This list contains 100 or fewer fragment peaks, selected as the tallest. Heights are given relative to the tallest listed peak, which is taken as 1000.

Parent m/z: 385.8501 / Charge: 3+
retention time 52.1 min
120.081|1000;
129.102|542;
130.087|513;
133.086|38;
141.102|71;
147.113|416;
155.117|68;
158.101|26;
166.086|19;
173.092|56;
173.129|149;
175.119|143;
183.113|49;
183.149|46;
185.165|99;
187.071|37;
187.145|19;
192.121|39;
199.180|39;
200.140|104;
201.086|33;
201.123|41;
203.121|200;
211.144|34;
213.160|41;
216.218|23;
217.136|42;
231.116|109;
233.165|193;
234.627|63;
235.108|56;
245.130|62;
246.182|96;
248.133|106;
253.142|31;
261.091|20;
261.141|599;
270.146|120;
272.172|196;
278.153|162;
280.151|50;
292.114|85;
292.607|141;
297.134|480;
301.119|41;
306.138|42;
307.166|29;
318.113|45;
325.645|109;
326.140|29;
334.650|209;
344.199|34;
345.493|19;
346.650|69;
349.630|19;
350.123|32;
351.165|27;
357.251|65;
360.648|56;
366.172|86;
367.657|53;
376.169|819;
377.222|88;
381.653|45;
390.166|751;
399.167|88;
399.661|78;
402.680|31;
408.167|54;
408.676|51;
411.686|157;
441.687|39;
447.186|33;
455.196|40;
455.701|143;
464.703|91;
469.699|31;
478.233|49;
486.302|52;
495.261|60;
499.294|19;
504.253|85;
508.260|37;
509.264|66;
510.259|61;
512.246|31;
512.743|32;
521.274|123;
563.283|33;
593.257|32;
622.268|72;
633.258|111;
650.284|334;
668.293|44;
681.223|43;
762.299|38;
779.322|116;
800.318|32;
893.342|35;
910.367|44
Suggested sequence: NLLVDGEMVK plus a calcium ion in place of two protons (+37.947 Da), site not determined 90%
From protein: Mucin-2 (Fcgbpl1, E9PVG8); Position in protein: 1729-1738; Taxon: Mus musculus; Precursor neutral mass: 1154.528 Da
Identified fragments: y1-18 (129.102); y1-17 (130.087); y1 (147.113); a2 (200.140); y2 (246.182); GEM internal (318.113); y6-18(2+) (349.630); y6-17(2+) (350.123); y3 (377.222); y7-18(2+) (399.167); y7-17(2+) (399.661); y7(2+) (408.167); y8-18(2+) (455.701); y8(2+) (464.703); y9-18(2+) (512.246); y9-17(2+) (512.743); y5 (563.283); b5 (593.257); b6-17 (633.258); b6 (650.284); b7-17 (762.299); b7 (779.322); b8-17 (893.342); b8 (910.367)

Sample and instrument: Organism(s): Mus musculus. Sample details: material: prostate; treatment: untreated; time: 8 weeks. Protease for the digest: trypsin. Precursors were fragmented using HCD; instrument: Q Exactive.